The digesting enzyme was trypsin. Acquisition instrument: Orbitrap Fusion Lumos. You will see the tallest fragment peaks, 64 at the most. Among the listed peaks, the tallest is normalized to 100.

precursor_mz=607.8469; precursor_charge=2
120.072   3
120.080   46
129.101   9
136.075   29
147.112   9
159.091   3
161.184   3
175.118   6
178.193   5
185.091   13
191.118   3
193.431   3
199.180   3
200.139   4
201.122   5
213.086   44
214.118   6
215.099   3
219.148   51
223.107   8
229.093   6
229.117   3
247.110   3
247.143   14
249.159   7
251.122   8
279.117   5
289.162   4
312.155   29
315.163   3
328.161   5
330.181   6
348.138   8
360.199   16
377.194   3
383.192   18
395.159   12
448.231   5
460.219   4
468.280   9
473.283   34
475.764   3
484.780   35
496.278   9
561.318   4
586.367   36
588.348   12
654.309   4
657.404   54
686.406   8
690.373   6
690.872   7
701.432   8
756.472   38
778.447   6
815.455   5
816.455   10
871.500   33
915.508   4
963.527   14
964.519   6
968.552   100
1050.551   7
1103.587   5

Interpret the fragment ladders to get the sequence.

Precursor m/z = 607.8469, charge = 2+, neutral mass = 1213.679 Da.

y series, reading in from the C-terminus, initial value water plus a proton (19.018):
y1 175.118: +156.100 = R
y2 289.162: +114.044 = N
y3 360.199: +71.037 = A
y4 473.283: +113.084 = L/I
y5 586.367: +113.084 = L/I
y6 657.404: +71.037 = A
y7 756.472: +99.068 = V
y8 871.500: +115.028 = D
y9 968.552: +97.052 = P
From the last y ion to the intact peptide (MH+): 246.13 = a gap that could be F + V

Result: <gap 246.13>PDVALLANR, incomplete where a mass is shown. L stands for leucine or isoleucine, which have the same mass.

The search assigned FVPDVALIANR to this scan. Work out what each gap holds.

FV weighs 246.137, for the gap of 246.13.
Calculated mass 1213.682 Da; observed 1213.679 Da.

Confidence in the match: very high, 99%
Peak labels: 968.552 [y9]; 657.404 [y6]; 219.148 [a2]; 120.080 [immonium F]; 213.086 [int(PD)]; 756.472 [y7]; 586.367 [y5]; 484.780 [y9++]; 473.283 [y4]; 871.500 [y8]; 312.155 [int(VPD)]; 383.192 [int(PDVA)]; 360.199 [y3]; 247.143 [b2]; 185.091 [int(PD-CO)]; 496.278 [int(PDVAL)]; 175.118 [y1]; 289.162 [y2]